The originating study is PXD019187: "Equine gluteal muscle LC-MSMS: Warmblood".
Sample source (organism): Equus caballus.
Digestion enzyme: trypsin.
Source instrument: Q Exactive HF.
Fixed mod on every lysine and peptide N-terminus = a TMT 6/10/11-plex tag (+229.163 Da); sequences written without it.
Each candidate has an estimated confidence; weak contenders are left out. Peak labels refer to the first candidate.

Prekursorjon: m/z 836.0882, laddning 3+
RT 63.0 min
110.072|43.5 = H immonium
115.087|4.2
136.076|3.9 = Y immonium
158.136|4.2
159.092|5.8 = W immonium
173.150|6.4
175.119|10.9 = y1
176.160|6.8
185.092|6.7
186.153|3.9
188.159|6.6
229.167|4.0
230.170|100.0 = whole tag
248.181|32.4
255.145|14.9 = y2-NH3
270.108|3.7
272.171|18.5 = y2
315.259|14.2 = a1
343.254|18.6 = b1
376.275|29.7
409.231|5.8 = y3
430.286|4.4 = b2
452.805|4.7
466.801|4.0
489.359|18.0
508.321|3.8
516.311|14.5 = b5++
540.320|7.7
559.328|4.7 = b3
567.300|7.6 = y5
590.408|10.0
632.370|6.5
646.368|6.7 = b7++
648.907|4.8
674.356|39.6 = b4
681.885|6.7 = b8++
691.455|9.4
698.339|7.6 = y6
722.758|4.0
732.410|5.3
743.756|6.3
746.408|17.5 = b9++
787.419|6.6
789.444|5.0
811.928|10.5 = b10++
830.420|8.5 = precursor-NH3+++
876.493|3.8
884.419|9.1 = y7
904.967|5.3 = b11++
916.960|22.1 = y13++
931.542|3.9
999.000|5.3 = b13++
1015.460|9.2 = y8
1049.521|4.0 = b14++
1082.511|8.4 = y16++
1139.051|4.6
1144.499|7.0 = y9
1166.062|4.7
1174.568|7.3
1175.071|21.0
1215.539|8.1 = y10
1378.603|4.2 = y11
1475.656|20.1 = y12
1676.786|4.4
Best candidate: ISEDKPYAEMWMGTHPR
Chance of being right: 0.99
Modifications: only the fixed ones
Molecular formula: C106[13C]8H174N26[15N]2O31S2
Calculated monoisotopic mass: 2505.2550 Da
Error: -4.9 ppm
Share of listed intensity explained: 65%
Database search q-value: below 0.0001
Source protein: Mannose-6-phosphate isomerase (MPI, A0A9L0S621)
Location: 84-100
Taxon: Equus caballus
Residues the ladder does not order: none